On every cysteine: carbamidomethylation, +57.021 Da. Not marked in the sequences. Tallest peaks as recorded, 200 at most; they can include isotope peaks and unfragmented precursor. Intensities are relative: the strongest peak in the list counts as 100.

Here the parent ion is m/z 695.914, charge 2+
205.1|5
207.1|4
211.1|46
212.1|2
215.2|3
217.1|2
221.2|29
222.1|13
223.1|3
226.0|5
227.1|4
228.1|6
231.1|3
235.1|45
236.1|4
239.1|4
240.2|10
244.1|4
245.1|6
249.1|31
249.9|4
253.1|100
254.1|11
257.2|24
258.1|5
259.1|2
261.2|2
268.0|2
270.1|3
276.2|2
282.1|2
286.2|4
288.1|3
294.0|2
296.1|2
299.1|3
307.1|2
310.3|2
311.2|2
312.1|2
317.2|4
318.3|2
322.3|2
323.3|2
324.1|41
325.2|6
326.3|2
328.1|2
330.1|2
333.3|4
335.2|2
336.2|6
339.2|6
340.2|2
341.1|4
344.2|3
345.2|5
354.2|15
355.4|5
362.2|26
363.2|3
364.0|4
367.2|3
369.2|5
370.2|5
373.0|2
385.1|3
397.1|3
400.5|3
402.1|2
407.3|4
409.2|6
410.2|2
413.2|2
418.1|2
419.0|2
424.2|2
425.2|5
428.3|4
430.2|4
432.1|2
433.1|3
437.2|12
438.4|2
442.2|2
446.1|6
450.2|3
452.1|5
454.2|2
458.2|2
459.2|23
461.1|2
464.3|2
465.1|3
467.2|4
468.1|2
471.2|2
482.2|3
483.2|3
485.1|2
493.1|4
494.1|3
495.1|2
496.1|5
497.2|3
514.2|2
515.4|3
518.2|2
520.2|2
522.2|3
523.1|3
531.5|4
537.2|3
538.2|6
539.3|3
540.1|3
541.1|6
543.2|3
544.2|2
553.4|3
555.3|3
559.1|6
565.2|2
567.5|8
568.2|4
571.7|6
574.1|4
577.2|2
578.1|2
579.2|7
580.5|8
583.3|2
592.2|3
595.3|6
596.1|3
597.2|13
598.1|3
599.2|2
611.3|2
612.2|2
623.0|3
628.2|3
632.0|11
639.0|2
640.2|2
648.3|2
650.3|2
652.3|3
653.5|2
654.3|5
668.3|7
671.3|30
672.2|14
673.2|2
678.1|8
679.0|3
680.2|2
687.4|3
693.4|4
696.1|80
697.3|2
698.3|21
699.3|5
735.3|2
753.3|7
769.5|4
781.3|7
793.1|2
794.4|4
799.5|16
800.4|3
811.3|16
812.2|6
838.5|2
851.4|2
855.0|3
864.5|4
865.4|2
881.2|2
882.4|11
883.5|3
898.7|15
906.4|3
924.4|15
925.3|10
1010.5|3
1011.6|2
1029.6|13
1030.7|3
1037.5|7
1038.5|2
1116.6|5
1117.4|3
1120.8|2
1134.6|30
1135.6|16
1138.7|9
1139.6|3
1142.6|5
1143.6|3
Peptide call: KKPIIITGWTPH - 0.99
PTMs: none
Share of listed intensity explained: 28%
Backbone bonds with an ion: 8 of 11
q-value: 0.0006
Source protein: Glycine betaine-binding protein OpuAC (opuAC, P46922)
Precursor neutral mass: 1389.813 Da
Peptide ends: one end was not made by the enzyme
Residues whose order the peaks leave open: P3-I4, W9-T10, P11-H12
Fragment matches: 235.1 y2-H2O+ | 239.1 b2-H2O+ | 240.2 b2-NH3+ | 253.1 y2+ | 257.2 b2+ | 354.2 b3+ or y3+ | 450.2 b4-NH3+ | 540.1 y4+ | 597.2 y5+ | 598.1 y5+ isotope | 632.0 y11++ | 693.4 b6+ | 698.3 y6+ | 699.3 y6+ isotope | 811.3 y7+ | 812.2 y7+ isotope | 906.4 y8-H2O+ | 924.4 y8+ | 925.3 y8+ isotope | 1116.6 y10-H2O+ | 1117.4 y10-H2O+ isotope | 1134.6 y10+ | 1135.6 y10+ isotope | 1138.7 b10+ | 1139.6 b10+ isotope

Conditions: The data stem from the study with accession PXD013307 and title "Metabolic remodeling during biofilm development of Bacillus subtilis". The origin of the sample is Bacillus subtilis subsp. subtilis NCIB 3610 = ATCC 6051 = DSM 10. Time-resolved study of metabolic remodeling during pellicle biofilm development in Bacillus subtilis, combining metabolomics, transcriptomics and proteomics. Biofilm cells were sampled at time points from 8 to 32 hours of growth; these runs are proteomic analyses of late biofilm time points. The sample: strain: NCIB 3610; material: pellicle biofilm cells; time: 28 h. Proteolysis was carried out with trypsin. Ion dissociation was performed by HCD. Fragment masses are of low resolution, good to about 0.5 m/z.